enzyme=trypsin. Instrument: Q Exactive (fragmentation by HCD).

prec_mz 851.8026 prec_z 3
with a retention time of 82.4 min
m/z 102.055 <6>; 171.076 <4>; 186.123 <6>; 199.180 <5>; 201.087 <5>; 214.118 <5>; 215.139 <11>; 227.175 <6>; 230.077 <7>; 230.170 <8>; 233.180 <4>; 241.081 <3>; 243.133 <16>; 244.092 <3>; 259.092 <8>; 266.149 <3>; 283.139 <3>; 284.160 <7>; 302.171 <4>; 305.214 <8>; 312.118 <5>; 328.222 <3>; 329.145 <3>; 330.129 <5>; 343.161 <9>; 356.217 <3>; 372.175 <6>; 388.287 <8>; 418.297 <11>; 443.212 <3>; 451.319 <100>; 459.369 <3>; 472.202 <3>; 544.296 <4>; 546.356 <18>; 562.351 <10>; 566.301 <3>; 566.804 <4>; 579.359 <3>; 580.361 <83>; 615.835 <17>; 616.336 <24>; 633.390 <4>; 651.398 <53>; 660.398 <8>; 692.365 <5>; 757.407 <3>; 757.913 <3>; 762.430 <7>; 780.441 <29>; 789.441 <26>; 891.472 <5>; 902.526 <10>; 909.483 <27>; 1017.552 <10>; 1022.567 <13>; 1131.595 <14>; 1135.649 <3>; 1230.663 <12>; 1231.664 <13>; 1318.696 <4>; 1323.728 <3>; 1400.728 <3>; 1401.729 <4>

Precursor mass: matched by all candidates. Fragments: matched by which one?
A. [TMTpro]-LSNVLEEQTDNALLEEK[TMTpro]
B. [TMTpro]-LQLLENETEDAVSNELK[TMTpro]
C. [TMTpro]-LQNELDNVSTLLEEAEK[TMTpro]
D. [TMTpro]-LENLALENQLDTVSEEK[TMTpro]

Answer: C
Matching the b and y ions to the spectrum gives 4 for A, 3 for B, 16 for C and 3 for D.

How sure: 0.99
Identified fragments:
102.055	immonium E
186.123	int(NV-CO)
199.180	int(LL-CO)
201.087	int(EA)
214.118	int(NV)
215.139	int(TL)
227.175	int(LL)
230.077	int(DN)
241.081	int(EE-H2O)
243.133	int(EL)
244.092	int(NE)
259.092	int(EE)
284.160	int(STL-H2O)
302.171	int(STL)
305.214	cleaved tag
312.118	int(EEA-H2O)
328.222	int(TLL)
329.145	int(DNV)
330.129	int(EEA)
343.161	int(LDN)
356.217	int(LLE)
372.175	int(LEE)
418.297	b1
443.212	int(LEEA)
451.319	y1
472.202	int(NELD)
546.356	b2
562.351	y2-H2O
580.361	y2
633.390	y3-H2O
651.398	y3
660.398	b3
762.430	y4-H2O
780.441	y4
789.441	b4
891.472	y5-H2O
902.526	b5
909.483	y5
1017.552	b6
1022.567	y6
1131.595	b7
1135.649	y7
1230.663	b8
1231.664	b8 13C
1323.728	y9
1400.728	b10-H2O
1401.729	b10-H2O 13C